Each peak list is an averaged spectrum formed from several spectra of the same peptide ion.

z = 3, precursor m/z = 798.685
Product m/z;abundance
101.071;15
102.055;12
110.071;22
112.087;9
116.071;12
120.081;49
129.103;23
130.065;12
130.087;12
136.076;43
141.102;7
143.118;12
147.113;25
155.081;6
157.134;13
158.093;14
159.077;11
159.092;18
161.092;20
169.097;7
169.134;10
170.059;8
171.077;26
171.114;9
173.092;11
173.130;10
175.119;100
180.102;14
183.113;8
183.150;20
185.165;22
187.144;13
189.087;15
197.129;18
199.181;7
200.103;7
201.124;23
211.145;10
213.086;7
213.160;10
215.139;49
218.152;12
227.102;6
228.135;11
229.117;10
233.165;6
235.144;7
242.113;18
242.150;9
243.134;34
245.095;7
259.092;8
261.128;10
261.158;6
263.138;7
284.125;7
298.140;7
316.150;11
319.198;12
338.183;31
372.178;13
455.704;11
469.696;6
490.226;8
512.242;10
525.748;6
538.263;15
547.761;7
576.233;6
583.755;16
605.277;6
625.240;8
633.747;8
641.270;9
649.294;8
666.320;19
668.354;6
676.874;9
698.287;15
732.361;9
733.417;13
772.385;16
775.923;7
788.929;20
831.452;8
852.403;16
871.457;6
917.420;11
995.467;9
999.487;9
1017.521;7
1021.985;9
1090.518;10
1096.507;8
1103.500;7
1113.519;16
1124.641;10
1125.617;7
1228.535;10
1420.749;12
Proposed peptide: TSAEALQQAIDDNFWQAEYR, carrying a potassium ion in place of a proton (+37.956 Da) at an undetermined site, probability 0.90
Protein: NAD-dependent malic enzyme (maeA, P26616)
Peak identities:
mz,ion
101.071,imm(Q)
102.055,imm(E)
112.087,imm(R-NH3)
120.081,imm(F)
136.076,imm(Y)
158.093,y1-NH3
159.092,imm(W)
161.092,a2
171.077,b2-H2O
175.119,y1
189.087,b2
242.113,b3-H2O
338.183,y2
538.263,y4
649.294,y5-NH3
666.320,y5
852.403,y6
1103.500,y18^2
1113.519,y8
1228.535,y9

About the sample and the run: Sample from Escherichia coli. Fragmentation used: HCD.